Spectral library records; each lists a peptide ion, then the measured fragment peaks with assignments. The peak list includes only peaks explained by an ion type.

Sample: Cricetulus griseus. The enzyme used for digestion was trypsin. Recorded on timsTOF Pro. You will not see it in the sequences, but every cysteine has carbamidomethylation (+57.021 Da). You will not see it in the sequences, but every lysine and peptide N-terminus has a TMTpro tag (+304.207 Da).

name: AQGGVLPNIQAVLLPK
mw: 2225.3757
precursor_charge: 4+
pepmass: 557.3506
Mz: [325.186, 376.251, 451.319, 453.247, 504.310, 524.285, 548.371, 561.331, 590.356, 618.351, 689.425, 717.419, 830.505]
abundance: [16, 19, 23, 11, 14, 12, 64, 18, 20, 100, 44, 100, 39]
ann: ["internal LPN", "b1", "y1", "internal PNIQ", "b2", "internal PNIQA", "y2", "b3", "a4", "b4", "a5", "b5", "b6"]
P(correct): 99%

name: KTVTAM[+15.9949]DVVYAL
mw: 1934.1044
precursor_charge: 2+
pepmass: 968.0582
Mz: [136.077, 936.059, 1109.713, 1256.763, 1371.778, 1442.844, 1470.842, 1505.906, 1541.911, 1569.912, 1668.968, 1732.980, 1740.006, 1804.013, 1935.106]
abundance: [10, 3, 3, 3, 24, 7, 48, 18, 6, 83, 4, 51, 4, 38, 100]
ann: ["imm(Y)", "precursor-CH4SO(2+)", "b5", "b6", "b7", "a8", "b8", "b9-CH4SO", "a9", "b9", "b10-CH4SO", "b10", "b11-CH4SO", "b11", "precursor"]
P(correct): 99%